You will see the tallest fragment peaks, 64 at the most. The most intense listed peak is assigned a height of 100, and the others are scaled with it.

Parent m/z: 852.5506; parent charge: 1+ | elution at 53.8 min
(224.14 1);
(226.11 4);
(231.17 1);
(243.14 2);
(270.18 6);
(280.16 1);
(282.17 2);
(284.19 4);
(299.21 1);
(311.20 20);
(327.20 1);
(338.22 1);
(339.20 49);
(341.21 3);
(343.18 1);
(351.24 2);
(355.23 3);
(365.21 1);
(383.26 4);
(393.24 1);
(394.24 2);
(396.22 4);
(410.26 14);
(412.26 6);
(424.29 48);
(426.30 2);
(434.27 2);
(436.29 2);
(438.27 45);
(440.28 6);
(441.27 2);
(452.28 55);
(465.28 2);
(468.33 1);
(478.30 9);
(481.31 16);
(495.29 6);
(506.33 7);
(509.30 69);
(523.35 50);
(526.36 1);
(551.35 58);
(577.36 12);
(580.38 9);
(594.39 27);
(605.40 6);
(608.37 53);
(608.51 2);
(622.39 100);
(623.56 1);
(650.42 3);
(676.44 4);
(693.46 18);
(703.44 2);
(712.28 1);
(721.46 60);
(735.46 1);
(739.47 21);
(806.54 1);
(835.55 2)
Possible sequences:
- LPAGIVAVL 99%
PTMs: none
Monoisotopic mass: 851.5480 Da
Error: -5.5 ppm
Intensity explained: 77%
Cleavages seen: 7 of 8
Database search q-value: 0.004
From protein: Protein ecdysoneless homolog (ECD, O95905)
Location: 213-221
Species: Homo sapiens
Neutral mass: 851.543 Da
Stretches of unproven order: P2-A3
Peaks accounted for:
226.11,int. PAG
231.17,y2
270.18,int. GIV
282.17,b3
284.19,y3-H2O
311.20,a4
339.20,b4
341.21,int. AGIV
383.26,y4-H2O
424.29,a5
434.27,b5-H2O
438.27,int. PAGIV
452.28,b5
509.30,int. PAGIVA
523.35,a6
551.35,b6
594.39,a7
622.39,b7
693.46,a8
703.44,b8-H2O
721.46,b8
739.47,y8

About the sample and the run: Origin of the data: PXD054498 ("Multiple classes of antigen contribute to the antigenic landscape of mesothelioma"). Organism: Homo sapiens. Sample details: material: pleural effusion cells; clinical group: epithelioid malignant pleural mesothelioma; extract: HLA class I peptides (W6/32 immunoprecipitation). Enzyme: none (no digestion step). Run on Bruker Daltonics timsTOF series.